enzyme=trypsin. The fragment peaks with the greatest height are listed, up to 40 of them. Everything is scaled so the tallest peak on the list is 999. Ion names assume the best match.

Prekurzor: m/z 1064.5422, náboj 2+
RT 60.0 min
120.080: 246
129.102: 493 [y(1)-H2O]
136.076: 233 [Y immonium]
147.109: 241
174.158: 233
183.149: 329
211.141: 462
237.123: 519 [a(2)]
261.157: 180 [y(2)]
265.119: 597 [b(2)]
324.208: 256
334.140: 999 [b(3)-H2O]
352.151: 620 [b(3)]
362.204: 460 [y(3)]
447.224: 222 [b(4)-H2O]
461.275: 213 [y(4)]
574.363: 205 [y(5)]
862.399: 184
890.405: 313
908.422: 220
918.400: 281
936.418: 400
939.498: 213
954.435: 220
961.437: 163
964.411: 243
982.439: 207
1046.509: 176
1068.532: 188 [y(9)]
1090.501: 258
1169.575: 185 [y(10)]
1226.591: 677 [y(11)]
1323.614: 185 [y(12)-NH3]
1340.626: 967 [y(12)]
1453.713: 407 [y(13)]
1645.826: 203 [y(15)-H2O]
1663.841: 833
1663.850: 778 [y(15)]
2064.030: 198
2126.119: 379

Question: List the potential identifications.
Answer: TYSLPLLNGTESYDLVTNK
Posterior probability: 99%

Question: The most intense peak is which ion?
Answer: For m/z 334.140, the assignment is b(3)-H2O: the first 3 residues (TYS), charge 1+ after loss of water.

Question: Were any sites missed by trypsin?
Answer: None.

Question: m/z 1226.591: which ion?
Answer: What appears at m/z 1226.591 is y(11), namely the last 11 residues (GTESYDLVTNK), charge 1+.